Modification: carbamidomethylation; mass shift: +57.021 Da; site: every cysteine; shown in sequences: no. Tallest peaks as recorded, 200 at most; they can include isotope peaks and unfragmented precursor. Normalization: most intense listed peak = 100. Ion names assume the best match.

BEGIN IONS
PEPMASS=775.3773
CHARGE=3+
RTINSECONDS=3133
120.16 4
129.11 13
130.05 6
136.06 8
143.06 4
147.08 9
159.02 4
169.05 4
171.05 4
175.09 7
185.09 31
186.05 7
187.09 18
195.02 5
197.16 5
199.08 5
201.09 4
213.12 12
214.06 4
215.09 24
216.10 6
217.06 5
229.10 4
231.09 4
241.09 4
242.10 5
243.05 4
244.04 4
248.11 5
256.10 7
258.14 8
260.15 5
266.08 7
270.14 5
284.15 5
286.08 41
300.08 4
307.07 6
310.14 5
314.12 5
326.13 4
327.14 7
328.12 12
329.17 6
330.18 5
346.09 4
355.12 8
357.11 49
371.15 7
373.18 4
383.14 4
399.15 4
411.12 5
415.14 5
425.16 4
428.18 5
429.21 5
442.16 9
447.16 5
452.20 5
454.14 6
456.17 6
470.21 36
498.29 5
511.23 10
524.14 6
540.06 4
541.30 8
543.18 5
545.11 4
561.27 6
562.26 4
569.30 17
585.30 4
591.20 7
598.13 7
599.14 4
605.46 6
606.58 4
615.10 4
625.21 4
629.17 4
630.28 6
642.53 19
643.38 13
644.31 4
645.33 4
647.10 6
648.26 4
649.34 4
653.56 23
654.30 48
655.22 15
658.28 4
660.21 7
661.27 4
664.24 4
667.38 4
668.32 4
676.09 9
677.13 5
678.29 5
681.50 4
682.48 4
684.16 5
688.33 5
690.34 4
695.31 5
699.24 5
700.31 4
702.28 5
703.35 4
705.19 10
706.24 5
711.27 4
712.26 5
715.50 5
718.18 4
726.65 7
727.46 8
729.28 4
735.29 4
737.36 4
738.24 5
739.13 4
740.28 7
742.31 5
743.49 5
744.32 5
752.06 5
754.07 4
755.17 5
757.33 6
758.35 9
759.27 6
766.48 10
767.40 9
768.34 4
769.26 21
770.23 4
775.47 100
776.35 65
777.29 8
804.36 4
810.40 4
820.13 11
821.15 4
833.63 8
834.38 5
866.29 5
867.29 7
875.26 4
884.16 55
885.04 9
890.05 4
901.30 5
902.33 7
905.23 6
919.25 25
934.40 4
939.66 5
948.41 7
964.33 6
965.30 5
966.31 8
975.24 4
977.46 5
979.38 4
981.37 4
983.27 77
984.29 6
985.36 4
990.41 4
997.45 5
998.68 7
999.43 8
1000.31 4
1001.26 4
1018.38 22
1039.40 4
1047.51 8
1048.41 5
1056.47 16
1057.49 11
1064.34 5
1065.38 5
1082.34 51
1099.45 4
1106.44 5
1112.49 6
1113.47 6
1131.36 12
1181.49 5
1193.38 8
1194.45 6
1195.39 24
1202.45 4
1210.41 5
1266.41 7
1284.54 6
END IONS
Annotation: 147.08 = y1 | 260.15 = y2 | 373.18 = y3 | 561.27 = y5 | 833.63 = y14^2+ | 884.16 = y15^2+ | 948.41 = y16^2+ | 999.43 = y17^2+ | 1056.47 = y18^2+ | 213.12 = b2 | 328.12 = b3 | 215.09 = b4^2+ | 1131.36 = b10 | 129.11 = y1-18 | 185.09 = a2
Proposed sequence: VLDTETNVCVDNCKDSTLIK, 99%
PTMs: only the fixed ones
Formula: C95H162N26O37S2
Theoretical neutral mass: 2323.1036 Da
Mass error: +2.8 ppm
Share of listed intensity explained: 13%
Backbone bonds with an ion: 10 of 19
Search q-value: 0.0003
Source protein: Deleted in malignant brain tumors 1 protein-like (A0A913WPJ0)
Residues: 1068-1087
Protein's organism: Exaiptasia diaphana
Observed mass: 2323.110 Da
Residues the ladder does not order: V1-L2, N7-V10, D11-D15, S16-T17

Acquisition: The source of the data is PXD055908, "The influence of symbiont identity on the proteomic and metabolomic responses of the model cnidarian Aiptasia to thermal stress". The sample analysed here came from Exaiptasia diaphana. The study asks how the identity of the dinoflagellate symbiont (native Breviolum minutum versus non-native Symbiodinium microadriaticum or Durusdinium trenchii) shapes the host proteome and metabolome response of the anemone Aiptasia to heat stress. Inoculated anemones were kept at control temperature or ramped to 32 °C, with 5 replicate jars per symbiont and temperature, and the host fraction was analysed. Sample conditions: material: host tissue fraction (symbionts removed). Digestion was done with trypsin. Acquisition details: instrument Orbitrap Fusion Lumos, fragmentation HCD. Fragment masses are of low resolution, good to about 0.5 m/z.